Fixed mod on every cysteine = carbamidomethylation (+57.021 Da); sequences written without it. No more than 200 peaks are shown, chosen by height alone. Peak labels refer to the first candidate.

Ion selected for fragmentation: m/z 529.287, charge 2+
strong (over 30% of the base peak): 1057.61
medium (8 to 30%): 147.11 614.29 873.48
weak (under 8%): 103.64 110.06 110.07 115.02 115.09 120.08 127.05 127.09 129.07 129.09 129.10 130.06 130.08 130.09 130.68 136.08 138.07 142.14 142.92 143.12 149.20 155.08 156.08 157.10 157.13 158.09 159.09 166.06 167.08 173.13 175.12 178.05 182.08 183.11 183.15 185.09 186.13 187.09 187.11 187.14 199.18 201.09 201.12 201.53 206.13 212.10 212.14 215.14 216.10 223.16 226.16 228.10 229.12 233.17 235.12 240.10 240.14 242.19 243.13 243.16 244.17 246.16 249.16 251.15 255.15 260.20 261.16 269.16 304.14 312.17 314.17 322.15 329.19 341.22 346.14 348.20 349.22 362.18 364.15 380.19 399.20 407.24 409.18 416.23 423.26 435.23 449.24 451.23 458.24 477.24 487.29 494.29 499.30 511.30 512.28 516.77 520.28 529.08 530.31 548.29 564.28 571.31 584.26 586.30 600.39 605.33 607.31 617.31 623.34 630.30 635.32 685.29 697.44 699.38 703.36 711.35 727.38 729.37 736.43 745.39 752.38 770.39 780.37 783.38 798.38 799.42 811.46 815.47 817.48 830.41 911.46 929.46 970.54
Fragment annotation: 147.11 -> y(1), 260.20 -> y(2), 423.26 -> y(3), 623.34 -> y(5), 736.43 -> y(6), 873.48 -> y(7), 970.54 -> y(8), 185.09 -> b(2), 322.15 -> b(3), 435.23 -> b(4), 564.28 -> b(5), 635.32 -> b(6), 798.38 -> b(7), 911.46 -> b(8), 129.10 -> y(1)-H2O, 130.09 -> y(1)-NH3, 242.19 -> y(2)-H2O, 605.33 -> y(5)-H2O, 167.08 -> b(2)-H2O, 304.14 -> b(3)-H2O, 617.31 -> b(6)-H2O, 780.37 -> b(7)-H2O, 157.10 -> a(2), 407.24 -> a(4), 770.39 -> a(7), 520.28 -> precursor-H2O 2+, 314.17 -> IEA internal, 346.14 -> EAY-H2O internal, 362.18 -> HIE-H2O internal, 364.15 -> EAY internal, 380.19 -> HIE internal, 451.23 -> HIEA internal, 548.29 -> PHIEA internal, 711.35 -> PHIEAY internal, 110.07 -> immonium H, 136.08 -> immonium Y
Sequence: SPHIEAYLK (very strong, 99%)
Modifications: none
Formula: C49H76N12O14
Explained intensity: 37%
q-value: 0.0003
Source protein: Nucleolar GTP-binding protein 2 (Gnl2, Q99LH1)
Neutral mass: 1056.559 Da

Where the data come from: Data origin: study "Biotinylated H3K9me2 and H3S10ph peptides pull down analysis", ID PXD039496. The sample was sourced from Mus musculus. Sample conditions: strain: EGFP-SSC cell line; material: spermatogonial stem cell lysate; treatment: H3K9me2 peptide bait; time: 48 h differentiation co-culture; extract: biotin-streptavidin peptide pull-down, on-bead digest. Digestion enzyme: trypsin. Data were collected on Orbitrap Fusion Lumos. Charge deconvolution was applied to those fragments whose charge was readable.